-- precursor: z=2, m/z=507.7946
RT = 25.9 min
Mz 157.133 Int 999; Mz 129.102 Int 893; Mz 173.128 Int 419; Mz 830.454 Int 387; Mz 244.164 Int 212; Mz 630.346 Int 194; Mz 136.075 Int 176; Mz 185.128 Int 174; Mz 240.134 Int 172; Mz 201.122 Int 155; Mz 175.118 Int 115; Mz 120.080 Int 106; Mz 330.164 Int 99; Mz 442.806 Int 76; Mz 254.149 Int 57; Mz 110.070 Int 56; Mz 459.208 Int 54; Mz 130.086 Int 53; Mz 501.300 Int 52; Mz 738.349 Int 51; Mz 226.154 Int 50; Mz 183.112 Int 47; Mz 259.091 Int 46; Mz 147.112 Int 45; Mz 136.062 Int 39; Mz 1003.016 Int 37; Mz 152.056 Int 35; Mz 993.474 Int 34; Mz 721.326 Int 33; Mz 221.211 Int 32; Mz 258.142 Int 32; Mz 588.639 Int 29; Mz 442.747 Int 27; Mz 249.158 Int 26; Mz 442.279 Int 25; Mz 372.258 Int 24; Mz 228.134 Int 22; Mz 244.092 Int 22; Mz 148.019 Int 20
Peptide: AISIEEKPK (firm)
Mods: none | Calculated monoisotopic mass: 1013.5757 Da | Precursor error: -1.0 ppm | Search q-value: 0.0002 | Source protein: Glucose-1-phosphate thymidylyltransferase (HMPREF9195_00280, A0AA87NNK2) | Location: 157-165 | Neutral mass: 1013.575 Da | Residues whose order the peaks leave open: A1-I2, S3-I4
Labelled peaks:
| m/z | ion |
|---|---|
| 129.102 | y1-H2O |
| 130.086 | y1-NH3 |
| 147.112 | y1 |
| 157.133 | a2 |
| 173.128 | internal IS-CO |
| 183.112 | internal IS-H2O |
| 185.128 | b2 |
| 201.122 | internal IS |
| 226.154 | y2-H2O |
| 240.134 | internal EK-H2O |
| 244.164 | y2 |
| 254.149 | b3-H2O |
| 258.142 | internal EK |
| 259.091 | internal EE |
| 330.164 | internal SIE |
| 372.258 | y3 |
| 459.208 | internal SIEE |
| 501.300 | y4 |
| 630.346 | y5 |
| 830.454 | y7 |

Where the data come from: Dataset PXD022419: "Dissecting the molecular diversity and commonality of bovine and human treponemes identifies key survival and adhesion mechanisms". Sample details: material: cell pellet. Digested with trypsin. Data acquired on Q Exactive.